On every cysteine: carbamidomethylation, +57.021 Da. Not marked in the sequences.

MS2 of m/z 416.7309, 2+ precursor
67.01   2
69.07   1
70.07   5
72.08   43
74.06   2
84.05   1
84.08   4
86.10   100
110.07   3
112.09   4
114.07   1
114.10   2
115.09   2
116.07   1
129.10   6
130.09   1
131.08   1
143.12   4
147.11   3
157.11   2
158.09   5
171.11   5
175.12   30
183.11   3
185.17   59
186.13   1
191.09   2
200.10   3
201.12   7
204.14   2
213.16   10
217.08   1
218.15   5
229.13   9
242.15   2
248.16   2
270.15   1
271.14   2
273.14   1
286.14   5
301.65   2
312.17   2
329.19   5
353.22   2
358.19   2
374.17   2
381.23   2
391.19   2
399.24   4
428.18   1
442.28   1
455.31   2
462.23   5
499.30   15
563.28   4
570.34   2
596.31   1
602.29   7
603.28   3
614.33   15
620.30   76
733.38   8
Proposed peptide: VIGTASER 0.99
Calculated mass: 831.4450 Da
Error: +2.7 ppm
Matched intensity: 75%
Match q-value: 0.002
From protein: Zinc-type alcohol dehydrogenase-like protein (SRIMR7_07040, A0ABY3YWW4)
Organism: Streptomyces rimosus
Matched peaks: imm(V) at 72.08; imm(T) at 74.06; imm(E-H2O) at 84.05; imm(L/I) at 86.10; imm(R-NH3) at 112.09; int IG-CO at 143.12; y1-H2O at 157.11; y1-NH3 at 158.09; int IG at 171.11; y1 at 175.12; a2 at 185.17; b2 at 213.16; int SE at 217.08; y5-H2O^2+ at 273.14; y6-H2O^2+ at 301.65; b4-H2O at 353.22; y7-H2O^2+ at 358.19; y3-NH3 at 374.17; y3 at 391.19; y4 at 462.23; y5 at 563.28; y6-H2O at 602.29; y6-NH3 at 603.28; y6 at 620.30; y7 at 733.38

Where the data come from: This one is from Streptomyces rimosus subsp. rimosus. Recorded for this sample: material: cells. Digestion was done with trypsin. Run on Q Exactive HF. Processing: isotope clusters collapsed and converted to charge 1; other peaks left as measured.